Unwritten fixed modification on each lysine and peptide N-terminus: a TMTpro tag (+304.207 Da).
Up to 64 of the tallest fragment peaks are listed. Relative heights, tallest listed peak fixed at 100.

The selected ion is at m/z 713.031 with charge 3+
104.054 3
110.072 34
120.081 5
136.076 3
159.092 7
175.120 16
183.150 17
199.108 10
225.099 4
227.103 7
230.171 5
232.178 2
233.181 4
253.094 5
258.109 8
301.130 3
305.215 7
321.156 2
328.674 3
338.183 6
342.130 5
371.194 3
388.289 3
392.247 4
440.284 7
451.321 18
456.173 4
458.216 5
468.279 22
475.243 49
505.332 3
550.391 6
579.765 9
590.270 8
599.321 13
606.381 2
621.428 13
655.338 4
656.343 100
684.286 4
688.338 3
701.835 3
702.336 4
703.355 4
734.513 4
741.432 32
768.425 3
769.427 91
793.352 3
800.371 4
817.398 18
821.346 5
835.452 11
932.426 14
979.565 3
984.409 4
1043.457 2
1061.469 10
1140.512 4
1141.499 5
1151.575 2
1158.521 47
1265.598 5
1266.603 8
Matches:
  YMGLPIPEDNLDHYR 99%
Formula: C90[13C]7H146N22[15N]2O28S
Calculated mass: 2136.0635 Da
Cleavages seen: 13 of 14
Species: Mus musculus
Assignments:
104.054 3 Imm-M
110.072 34 Imm-H
120.081 5 n/a
136.076 3 Imm-Y
159.092 7 n/a
175.120 16 y1
183.150 17 n/a
199.108 10 int. PE-CO
225.099 4 int. DH-CO
227.103 7 int. PE
230.171 5 n/a
232.178 2 n/a
233.181 4 n/a
253.094 5 int. DH
258.109 8 n/a
301.130 3 int. HY
305.215 7 cleaved tag
321.156 2 y2-NH3
328.674 3 n/a
338.183 6 y2
342.130 5 int. PED
371.194 3 n/a
388.289 3 n/a
392.247 4 n/a
440.284 7 a1
451.321 18 n/a
456.173 4 int. PEDN
458.216 5 y3-NH3
468.279 22 b1
475.243 49 y3
505.332 3 n/a
550.391 6 n/a
579.765 9 y9++
590.270 8 y4
599.321 13 b2
606.381 2 n/a
621.428 13 n/a
655.338 4 n/a
656.343 100 b3
684.286 4 int. PEDNLD
688.338 3 n/a
701.835 3 n/a
702.336 4 n/a
703.355 4 y5
734.513 4 n/a
741.432 32 a4
768.425 3 n/a
769.427 91 b4
793.352 3 n/a
800.371 4 y6-NH3
817.398 18 y6
821.346 5 n/a
835.452 11 n/a
932.426 14 y7
979.565 3 b6
984.409 4 n/a
1043.457 2 y8-H2O
1061.469 10 y8
1140.512 4 y9-H2O
1141.499 5 y9-NH3
1151.575 2 n/a
1158.521 47 y9
1265.598 5 n/a
1266.603 8 n/a
Probably co-isolated: SLTNDWEDHLAVK/3 at m/z 712.73, with 451.321 y1 | 505.332 b2 | 550.391 y2 | 606.381 b3 | 621.428 y3 | 734.513 y4 | 835.452 b5 | 1265.598 b8

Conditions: Species: Mus musculus. The study examines how protein solubility changes in mouse liver with age, profiling soluble and insoluble (insolubilome) protein fractions. Liver tissue fractions from mice of different ages were TMT 18-plex labelled, pooled and fractionated, so each run holds all conditions. Digestion protease: trypsin. Which instrument and fragmentation? Orbitrap Exploris 480 and HCD.